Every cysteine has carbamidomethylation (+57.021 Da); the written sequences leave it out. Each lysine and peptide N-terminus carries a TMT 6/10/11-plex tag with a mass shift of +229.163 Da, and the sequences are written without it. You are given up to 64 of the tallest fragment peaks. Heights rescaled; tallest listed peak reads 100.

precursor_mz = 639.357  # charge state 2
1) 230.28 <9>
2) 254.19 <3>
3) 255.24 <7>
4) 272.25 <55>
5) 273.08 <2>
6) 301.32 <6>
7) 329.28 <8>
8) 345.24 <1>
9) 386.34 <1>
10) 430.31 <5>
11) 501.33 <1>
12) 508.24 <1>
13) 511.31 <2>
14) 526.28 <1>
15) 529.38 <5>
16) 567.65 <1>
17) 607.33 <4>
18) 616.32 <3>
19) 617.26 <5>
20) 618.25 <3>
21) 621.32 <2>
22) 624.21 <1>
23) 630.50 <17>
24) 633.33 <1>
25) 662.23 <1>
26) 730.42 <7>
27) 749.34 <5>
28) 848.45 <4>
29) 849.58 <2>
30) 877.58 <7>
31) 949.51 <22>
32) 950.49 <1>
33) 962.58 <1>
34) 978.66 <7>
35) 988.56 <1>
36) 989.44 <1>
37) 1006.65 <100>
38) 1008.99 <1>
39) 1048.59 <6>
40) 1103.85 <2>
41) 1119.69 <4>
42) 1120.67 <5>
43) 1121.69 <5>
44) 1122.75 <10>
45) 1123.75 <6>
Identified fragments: b7 1006.65 | y2 272.25 | y8 949.51 | precursor-H2O 2+ 630.50 | b1 329.28 | b6 877.58 | b5 730.42 | y2-NH3 255.24 | a7 978.66 | a1 301.32 | y6 749.34 | b3 529.38 | b2 430.31 | y7 848.45 | b4 616.32 | y2-H2O 254.19 | b3-H2O 511.31 | y8 isotope 950.49 | b7-H2O 988.56
First choice: VTVSNFEPR - very high
PTMs: only the fixed ones | Bonds covered: 7 of 8 | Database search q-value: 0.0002 | Protein: Xanthine dehydrogenase (PAPYR_7178, A0ABQ8UI25) | Protein positions: 13-21 | Taxon: Paratrimastix pyriformis | Observed mass: 1276.699 Da

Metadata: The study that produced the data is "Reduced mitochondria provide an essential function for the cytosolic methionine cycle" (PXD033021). Species: Paratrimastix pyriformis. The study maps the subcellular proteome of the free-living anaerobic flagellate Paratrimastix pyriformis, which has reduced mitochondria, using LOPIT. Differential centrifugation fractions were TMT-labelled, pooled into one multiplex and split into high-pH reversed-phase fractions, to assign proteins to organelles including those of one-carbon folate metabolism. Experimental condition: material: cells; tmt channels: differential centrifugation subcellular fractions (LOPIT). Cleavage enzyme: trypsin. The measurements used Orbitrap Fusion as the mass spectrometer and CID for fragmentation. Fragments were measured at unit resolution, so match them within 0.5 m/z.